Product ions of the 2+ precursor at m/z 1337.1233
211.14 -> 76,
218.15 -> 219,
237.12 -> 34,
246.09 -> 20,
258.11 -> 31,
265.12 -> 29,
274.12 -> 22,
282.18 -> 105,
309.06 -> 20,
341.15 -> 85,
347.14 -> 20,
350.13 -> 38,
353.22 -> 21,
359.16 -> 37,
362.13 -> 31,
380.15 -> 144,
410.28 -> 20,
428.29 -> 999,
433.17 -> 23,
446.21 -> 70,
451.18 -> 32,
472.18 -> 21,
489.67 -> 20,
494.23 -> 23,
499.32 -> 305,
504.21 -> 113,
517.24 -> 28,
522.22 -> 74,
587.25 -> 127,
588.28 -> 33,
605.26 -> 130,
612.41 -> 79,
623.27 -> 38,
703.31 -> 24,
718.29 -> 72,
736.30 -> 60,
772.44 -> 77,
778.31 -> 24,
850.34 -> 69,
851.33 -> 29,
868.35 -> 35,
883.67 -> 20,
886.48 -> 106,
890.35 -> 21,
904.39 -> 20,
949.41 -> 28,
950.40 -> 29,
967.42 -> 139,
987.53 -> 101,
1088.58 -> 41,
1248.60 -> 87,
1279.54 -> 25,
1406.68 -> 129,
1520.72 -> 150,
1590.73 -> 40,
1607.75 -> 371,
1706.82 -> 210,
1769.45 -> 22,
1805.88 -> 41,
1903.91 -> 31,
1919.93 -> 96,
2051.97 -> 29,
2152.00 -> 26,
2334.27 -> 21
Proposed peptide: TYDAATMNVVSNASC[Carbamidomethyl]TTNC[Carbamidomethyl]LAPLAK
Match probability: 0.99
Modified residues: carbamidomethylation on C15 and carbamidomethylation on C19
Formula: C110H181N31O40S3
Calculated monoisotopic mass: 2672.2244 Da
Backbone bonds with an ion: 20 of 24
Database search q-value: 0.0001
Peak annotations:
internal-PL: 211.14
y2+: 218.15
a2+: 237.12
internal-MN: 246.09
internal-DAA: 258.11
b2+: 265.12
internal-C[Carbamidomethyl]L: 274.12
internal-LAP: 282.18
internal-TMN: 347.14
internal-YDA: 350.13
internal-APLA: 353.22
internal-DAAT: 359.16
b3-H2O+: 362.13
b3+: 380.15
y4-H2O+: 410.28
y4+: 428.29
b4-H2O+: 433.17
internal-TMNV: 446.21
b4+: 451.18
a5+: 494.23
y5+: 499.32
b5-H2O+: 504.21
b5+: 522.22
b6-H2O+: 605.26
y6+: 612.41
b6+: 623.27
b7-H2O+: 736.30
y7+: 772.44
b8-H2O+: 850.34
b8-NH3+: 851.33
b8+: 868.35
y8+: 886.48
b9-H2O+: 949.41
b9-NH3+: 950.40
b9+: 967.42
y9+: 987.53
y10+: 1088.58
y11+: 1248.60
y13+: 1406.68
y14+: 1520.72
y15-NH3+: 1590.73
y15+: 1607.75
y16+: 1706.82
y17+: 1805.88
y18+: 1919.93
y20+: 2152.00

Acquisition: Digestion enzyme: trypsin. The instrument in this experiment was Q Exactive.